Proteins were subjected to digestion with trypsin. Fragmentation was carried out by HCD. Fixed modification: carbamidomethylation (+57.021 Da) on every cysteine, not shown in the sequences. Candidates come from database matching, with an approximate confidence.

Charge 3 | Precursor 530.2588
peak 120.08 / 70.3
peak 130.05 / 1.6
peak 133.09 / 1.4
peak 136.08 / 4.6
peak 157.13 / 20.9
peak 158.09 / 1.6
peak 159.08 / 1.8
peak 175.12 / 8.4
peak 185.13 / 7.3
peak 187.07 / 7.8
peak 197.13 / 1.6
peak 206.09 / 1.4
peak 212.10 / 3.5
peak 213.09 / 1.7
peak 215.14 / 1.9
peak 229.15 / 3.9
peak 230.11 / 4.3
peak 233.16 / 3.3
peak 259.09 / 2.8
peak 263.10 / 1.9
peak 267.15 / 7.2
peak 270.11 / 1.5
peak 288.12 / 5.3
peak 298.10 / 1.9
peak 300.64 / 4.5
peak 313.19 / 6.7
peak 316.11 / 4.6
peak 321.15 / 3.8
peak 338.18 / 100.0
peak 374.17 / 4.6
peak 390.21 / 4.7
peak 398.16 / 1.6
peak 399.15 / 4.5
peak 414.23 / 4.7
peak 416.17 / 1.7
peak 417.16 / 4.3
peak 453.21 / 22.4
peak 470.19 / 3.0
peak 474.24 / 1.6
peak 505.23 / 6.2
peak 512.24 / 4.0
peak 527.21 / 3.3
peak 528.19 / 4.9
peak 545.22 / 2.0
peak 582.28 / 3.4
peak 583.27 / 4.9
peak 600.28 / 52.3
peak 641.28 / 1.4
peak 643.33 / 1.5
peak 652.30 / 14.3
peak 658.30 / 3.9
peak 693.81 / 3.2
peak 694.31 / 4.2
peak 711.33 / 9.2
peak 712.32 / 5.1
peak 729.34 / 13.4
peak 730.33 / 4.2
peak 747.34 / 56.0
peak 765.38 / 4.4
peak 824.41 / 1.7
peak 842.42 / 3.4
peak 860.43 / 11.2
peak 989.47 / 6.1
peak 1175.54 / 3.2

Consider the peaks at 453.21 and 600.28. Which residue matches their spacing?
Peak-to-peak difference 147.07; matches phenylalanine (F), residue mass 147.07.

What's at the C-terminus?
Arginine [R].

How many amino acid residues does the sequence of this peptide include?
Number of residues: 13.

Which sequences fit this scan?
AIQTGEELFFDYR (0.99)

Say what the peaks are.
ion	m/z
Imm-F	120.08
Imm-Y	136.08
a2	157.13
y1-NH3	158.09
internal TG	159.08
y1	175.12
b2	185.13
internal GE	187.07
internal QT-H2O	212.10
internal QT	230.11
internal EE	259.09
internal FD	263.10
internal TGE-H2O	270.11
internal TGE	288.12
internal GEE-H2O	298.10
y4(2+)	300.64
b3	313.19
internal GEE	316.11
y2-NH3	321.15
y2	338.18
y5(2+)	374.17
b4	414.23
internal QTGE	416.17
internal TGEE	417.16
y3	453.21
b6-H2O	582.28
b6-NH3	583.27
y4	600.28
y11-H2O(2+)	693.81
y11-NH3(2+)	694.31
b7-H2O	711.33
b7	729.34
y5	747.34
b8-H2O	824.41
b8	842.42
y6	860.43
y7	989.47
y9	1175.54